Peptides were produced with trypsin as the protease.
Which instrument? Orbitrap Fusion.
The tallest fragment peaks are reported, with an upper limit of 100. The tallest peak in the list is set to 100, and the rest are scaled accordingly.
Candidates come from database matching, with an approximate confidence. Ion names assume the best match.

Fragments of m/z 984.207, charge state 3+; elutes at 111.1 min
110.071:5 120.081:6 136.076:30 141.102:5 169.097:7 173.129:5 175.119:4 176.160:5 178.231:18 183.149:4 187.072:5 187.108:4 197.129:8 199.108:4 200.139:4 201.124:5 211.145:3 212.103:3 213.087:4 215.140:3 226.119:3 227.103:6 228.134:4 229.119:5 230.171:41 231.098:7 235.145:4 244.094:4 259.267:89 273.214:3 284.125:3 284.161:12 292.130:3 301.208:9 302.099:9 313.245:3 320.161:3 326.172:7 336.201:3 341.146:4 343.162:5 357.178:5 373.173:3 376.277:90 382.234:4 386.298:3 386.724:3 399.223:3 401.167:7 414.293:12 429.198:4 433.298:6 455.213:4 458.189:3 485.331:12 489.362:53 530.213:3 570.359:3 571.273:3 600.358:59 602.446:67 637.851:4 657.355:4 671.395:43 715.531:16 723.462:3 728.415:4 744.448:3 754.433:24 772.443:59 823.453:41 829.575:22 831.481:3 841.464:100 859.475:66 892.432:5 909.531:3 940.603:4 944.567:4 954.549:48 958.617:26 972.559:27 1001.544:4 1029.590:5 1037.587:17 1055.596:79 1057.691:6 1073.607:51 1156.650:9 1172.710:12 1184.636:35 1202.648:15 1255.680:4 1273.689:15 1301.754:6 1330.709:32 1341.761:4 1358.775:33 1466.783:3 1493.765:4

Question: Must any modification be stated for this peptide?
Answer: Yes, namely a TMT 6/10/11-plex tag on the N-terminus and a TMT 6/10/11-plex tag on K24.

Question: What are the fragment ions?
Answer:
ion	m/z
imm(Y)	136.076
internal SL-CO	173.129
internal AD	187.072
internal LT-H2O	197.129
internal NI-CO	200.139
internal SL	201.124
internal TE-H2O	213.087
internal LT	215.140
internal NI	228.134
internal VE	229.119
tag ion	230.171
internal TE	231.098
internal EN	244.094
a1	273.214
internal AGY	292.130
b1	301.208
internal GED	302.099
internal GYV	320.161
internal VEN	343.162
internal ENI	357.178
y1	376.277
a2	386.298
internal VGED	401.167
b2	414.293
internal DVEN	458.189
b3	485.331
y2	489.362
b4	600.358
y3	602.446
b5	671.395
y4	715.531
a6	744.448
b6-H2O	754.433
b6	772.443
y5	829.575
a7	831.481
b7-H2O	841.464
b7	859.475
y6-H2O	940.603
a8	944.567
b8-H2O	954.549
y6	958.617
b8	972.559
b9-H2O	1055.596
y7	1057.691
b9	1073.607
y8	1172.710
b10-H2O	1184.636
b10	1202.648
b11-H2O	1255.680
b11	1273.689
y9	1301.754
b12	1330.709
y10-NH3	1341.761
y10	1358.775
b13	1493.765

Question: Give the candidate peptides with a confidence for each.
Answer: [+229.1629]-AIADATSLTEAGYVGEDVENILLK[+229.1629] (confidence 0.99)

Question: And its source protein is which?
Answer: ATP-dependent Clp protease ATP-binding subunit ClpX (clpX, P50866), residues 138 to 161.

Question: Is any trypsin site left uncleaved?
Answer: The peptide contains none.

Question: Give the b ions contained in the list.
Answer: b1, b2, b3, b4, b5, b6, b7, b8, b9, b10, b11, b12 and b13.

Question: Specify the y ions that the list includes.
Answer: y1, y2, y3, y4, y5, y6, y7, y8, y9 and y10.